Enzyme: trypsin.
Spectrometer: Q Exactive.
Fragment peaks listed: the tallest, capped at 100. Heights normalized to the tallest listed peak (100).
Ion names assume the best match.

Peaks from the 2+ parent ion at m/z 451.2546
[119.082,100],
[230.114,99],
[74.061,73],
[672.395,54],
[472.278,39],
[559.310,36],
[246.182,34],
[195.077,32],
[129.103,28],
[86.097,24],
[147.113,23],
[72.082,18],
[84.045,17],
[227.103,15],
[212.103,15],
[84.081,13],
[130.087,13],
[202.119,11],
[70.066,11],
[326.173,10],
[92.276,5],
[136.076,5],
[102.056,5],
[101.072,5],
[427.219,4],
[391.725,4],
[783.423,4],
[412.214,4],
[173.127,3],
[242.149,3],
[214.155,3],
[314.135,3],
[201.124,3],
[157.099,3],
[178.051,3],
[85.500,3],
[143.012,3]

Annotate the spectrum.
ion	m/z
imm(P)	70.066
imm(V)	72.082
a1	74.061
imm(E-H2O)	84.045
imm(K-NH3)	84.081
imm(L/I)	86.097
imm(Q)	101.072
imm(E)	102.056
y1-H2O	129.103
y1-NH3	130.087
y1	147.113
int IS	201.124
a2	202.119
b2-H2O	212.103
int QI-CO	214.155
int PE	227.103
b2	230.114
int QI	242.149
y2	246.182
int SPE	314.135
b3-NH3	326.173
y7-H2O 2+	391.725
int ISPE	427.219
y4	472.278
y5	559.310
y6	672.395
y7-NH3	783.423

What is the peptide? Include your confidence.
TQISPEVK
ID confidence: 99%

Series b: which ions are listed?
b2.

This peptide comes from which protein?
Cytochrome f (petA, A0T0R9, Thalassiosira pseudonana), residues 117 to 124.